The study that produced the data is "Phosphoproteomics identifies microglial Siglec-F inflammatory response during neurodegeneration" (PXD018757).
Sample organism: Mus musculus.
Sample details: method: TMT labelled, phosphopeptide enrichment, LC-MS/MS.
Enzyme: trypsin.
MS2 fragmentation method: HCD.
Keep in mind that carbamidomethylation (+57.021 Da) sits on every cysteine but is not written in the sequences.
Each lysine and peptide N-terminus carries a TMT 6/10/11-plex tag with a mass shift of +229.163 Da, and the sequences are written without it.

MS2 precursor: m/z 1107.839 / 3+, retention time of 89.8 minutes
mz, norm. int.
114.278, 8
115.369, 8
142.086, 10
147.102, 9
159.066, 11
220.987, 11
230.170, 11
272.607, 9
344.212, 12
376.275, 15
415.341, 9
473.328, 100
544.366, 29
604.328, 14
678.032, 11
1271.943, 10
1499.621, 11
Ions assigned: -
Interpretation: unassigned
Measured neutral mass: 3320.495 Da